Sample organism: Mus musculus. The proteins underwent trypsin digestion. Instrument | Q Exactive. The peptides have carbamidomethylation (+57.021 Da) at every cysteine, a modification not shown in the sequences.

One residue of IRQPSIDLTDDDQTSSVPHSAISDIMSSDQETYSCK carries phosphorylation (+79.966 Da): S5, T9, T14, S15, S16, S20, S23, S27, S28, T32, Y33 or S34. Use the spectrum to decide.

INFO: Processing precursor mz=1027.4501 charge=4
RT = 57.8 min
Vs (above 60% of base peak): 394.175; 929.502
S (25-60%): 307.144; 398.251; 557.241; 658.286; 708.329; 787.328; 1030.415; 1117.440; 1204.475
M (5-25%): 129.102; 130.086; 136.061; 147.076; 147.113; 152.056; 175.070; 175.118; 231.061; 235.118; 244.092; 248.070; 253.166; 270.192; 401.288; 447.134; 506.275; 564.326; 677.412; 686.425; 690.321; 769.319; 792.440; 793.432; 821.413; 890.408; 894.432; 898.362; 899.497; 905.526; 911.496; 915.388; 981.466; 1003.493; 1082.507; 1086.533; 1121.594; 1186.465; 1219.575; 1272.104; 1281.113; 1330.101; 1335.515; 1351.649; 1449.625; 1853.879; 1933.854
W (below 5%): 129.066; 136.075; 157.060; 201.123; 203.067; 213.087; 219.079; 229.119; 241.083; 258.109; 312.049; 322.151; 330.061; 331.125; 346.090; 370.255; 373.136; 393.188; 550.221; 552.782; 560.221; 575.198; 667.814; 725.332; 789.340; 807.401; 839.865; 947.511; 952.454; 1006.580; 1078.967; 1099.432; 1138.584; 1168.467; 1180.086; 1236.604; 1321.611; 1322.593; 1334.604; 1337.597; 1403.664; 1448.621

The site is S5: IRQPS[Phospho]IDLTDDDQTSSVPHSAISDIMSSDQETYSCK. S5, not T9, is consistent with b7 at 890.408 and b8 at 1003.493. The observation of b7 at 890.408, b8 at 1003.493 and b12 at 1449.625 is consistent with S5 and inconsistent with T14. The ion evidence from b7 at 890.408, b8 at 1003.493 and b12 at 1449.625 matches a modified S5 and not a modification on S15.

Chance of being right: 0.99
Peak labels:
y1-18 129.102
y1-17 130.086
imm Y 136.075
SS-28 internal 147.076
y1 147.113
SS-18 internal 157.060
SS internal 175.070
IS internal 201.123
SD internal 203.067
MS internal 219.079
ID internal 229.119
DD internal 231.061
PH internal 235.118
DQ internal 244.092
SC internal 248.070
b2-17 253.166
QE internal 258.109
b2 270.192
y2 307.144
PHS internal 322.151
SDQ internal 331.125
DDD internal 346.090
a3 370.255
DQE internal 373.136
PHSA internal 393.188
y3 394.175
b3 398.251
TDDD internal 447.134
PHSAI internal 506.275
y9-18^2+ 550.221
b9^2+ 552.782
y4 557.241
b5-98 564.326
y5 658.286
b11^2+ 667.814
b6-98 677.412
y6-18 769.319
y6 787.328
b13^2+ 789.340
b7-98 792.440
b14^2+ 839.865
b7 890.408
y7-17 898.362
b8-98 905.526
y7 915.388
b8 1003.493
b9-98 1006.580
y8 1030.415
b9-18 1086.533
y9-18 1099.432
y9 1117.440
b10-98 1121.594
b22-98^2+ 1180.086
y10-18 1186.465
y10 1204.475
b10 1219.575
b11-98 1236.604
b24-98^2+ 1281.113
b24^2+ 1330.101
b11 1334.604
y11 1335.515
b12-98 1351.649
y12 1448.621
b12 1449.625
b17-98 1853.879
b17-18 1933.854